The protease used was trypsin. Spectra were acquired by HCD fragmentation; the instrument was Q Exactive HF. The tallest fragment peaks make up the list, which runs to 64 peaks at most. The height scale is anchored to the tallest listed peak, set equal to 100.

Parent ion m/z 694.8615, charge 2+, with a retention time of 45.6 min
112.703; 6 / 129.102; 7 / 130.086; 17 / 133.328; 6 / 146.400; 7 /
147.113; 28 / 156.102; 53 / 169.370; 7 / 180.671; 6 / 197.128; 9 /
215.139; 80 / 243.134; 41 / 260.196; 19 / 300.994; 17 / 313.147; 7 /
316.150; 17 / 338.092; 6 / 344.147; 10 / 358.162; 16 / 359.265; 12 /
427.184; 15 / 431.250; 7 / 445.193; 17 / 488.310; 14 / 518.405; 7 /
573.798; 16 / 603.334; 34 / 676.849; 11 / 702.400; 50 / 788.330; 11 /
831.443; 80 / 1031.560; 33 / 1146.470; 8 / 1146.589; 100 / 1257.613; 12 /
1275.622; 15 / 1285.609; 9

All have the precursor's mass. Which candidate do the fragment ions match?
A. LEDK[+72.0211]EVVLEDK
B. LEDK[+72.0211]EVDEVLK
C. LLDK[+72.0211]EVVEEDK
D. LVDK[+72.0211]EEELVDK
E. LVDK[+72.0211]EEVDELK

B fits best. Looking at matched b and y ions, we get 10 for A, 13 for B, 2 for C, 3 for D and 4 for E.

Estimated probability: 0.90
Assigned peaks: 129.102 -> y1-H2O, 130.086 -> y1-NH3, 147.113 -> y1, 215.139 -> a2, 243.134 -> b2, 260.196 -> y2, 316.150 -> int. DK[+72.0211], 344.147 -> int. EVD, 358.162 -> b3, 359.265 -> y3, 427.184 -> int. EDK[+72.0211]-H2O, 445.193 -> int. EDK[+72.0211], 488.310 -> y4, 573.798 -> y9^2+, 603.334 -> y5, 702.400 -> y6, 831.443 -> y7, 1031.560 -> y8, 1146.589 -> y9, 1257.613 -> y10-H2O, 1275.622 -> y10